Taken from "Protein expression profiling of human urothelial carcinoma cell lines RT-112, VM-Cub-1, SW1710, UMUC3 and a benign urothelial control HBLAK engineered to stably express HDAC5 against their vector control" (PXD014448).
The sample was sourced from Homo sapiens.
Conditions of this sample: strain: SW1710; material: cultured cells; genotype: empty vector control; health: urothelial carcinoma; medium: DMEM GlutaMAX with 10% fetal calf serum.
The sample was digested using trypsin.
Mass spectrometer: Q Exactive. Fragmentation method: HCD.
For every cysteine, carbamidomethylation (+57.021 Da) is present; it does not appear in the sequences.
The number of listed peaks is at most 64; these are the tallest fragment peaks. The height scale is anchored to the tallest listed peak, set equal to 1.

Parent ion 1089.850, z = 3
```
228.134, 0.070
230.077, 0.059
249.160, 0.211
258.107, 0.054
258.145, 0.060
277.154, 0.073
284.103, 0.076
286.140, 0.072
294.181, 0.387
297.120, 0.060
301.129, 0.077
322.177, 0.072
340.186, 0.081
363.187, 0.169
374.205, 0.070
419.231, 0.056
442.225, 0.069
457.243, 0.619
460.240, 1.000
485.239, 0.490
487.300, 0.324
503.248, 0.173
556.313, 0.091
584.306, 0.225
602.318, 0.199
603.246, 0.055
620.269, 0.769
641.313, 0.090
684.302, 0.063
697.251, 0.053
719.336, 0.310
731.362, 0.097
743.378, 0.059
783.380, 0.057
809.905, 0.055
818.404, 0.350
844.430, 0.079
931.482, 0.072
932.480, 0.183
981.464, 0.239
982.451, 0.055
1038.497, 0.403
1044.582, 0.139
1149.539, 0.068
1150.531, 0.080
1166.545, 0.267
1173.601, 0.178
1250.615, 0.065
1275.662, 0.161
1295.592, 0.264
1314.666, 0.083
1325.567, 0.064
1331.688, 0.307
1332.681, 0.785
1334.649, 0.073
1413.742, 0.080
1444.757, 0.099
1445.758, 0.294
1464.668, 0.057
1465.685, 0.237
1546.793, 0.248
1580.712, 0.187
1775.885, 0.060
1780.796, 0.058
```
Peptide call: EPLYVGVDDDKANATVDGLEQGYVVCPSEK
Estimated confidence: 90%
Alternatives: none
Calculated mass: 3266.5289 Da | Intensity explained: 53% | Protein's organism: Homo sapiens
Identified fragments:
460.240  y4
620.269  y5
485.239  b4-H2O
1038.497  y9
818.404  y7
719.336  y6
1166.545  y10
1295.592  y11
981.464  y8
1465.685  y13
584.306  b5-H2O
249.160  LY-CO internal
602.318  b5
1580.712  y14
503.248  b4
363.187  y3
340.186  b3
277.154  LY internal
322.177  b3-H2O
286.140  DGL internal
374.205  PLY internal
442.225  y4-H2O
1149.539  y10-NH3
258.145  y2-H2O
1464.668  y27++
603.246  y5-NH3
258.107  EQ internal